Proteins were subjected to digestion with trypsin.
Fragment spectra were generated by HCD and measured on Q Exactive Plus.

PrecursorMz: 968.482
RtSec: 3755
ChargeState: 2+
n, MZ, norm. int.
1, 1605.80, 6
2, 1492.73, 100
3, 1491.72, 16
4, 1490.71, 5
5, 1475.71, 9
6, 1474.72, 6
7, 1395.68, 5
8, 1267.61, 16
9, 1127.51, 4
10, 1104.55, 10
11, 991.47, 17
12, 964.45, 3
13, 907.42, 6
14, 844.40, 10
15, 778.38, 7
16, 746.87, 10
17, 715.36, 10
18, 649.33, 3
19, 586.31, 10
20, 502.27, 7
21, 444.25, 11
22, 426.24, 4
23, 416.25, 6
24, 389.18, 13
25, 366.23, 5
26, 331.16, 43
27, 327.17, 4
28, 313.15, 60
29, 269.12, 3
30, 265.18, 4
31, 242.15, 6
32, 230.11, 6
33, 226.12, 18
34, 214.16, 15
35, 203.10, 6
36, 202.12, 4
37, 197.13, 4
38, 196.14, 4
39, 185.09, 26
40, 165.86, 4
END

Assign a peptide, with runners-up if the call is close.
#1 TTQIPQYLFEEGYTNK(+4) (almost certain)

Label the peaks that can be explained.
265.18 y2 +NK(+4)
366.23 y3 +T
586.31 y5 +GY
715.36 y6 +E
844.40 y7 +E
991.47 y8 +F
1104.55 y9 +L
1267.61 y10 +Y
1395.68 y11 +Q
1492.73 y12 +P
746.87 y12^2+
1605.80 y13 +I
203.10 b2 +TT
331.16 b3 +Q
444.25 b4 +I
1474.72 y12-H2O
1475.71 y12-NH3
185.09 b2-H2O
313.15 b3-H2O
426.24 b4-H2O
416.25 a4
202.12 internal TQ-CO
214.16 internal QI-CO
226.12 internal PQ
230.11 internal TQ
242.15 internal QI
389.18 internal PQY
502.27 internal IPQY
649.33 internal PQYLF
778.38 internal PQYLFE

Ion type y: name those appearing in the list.
y2, y3, y5, y6, y7, y8, y9, y10, y11, y12 and y13.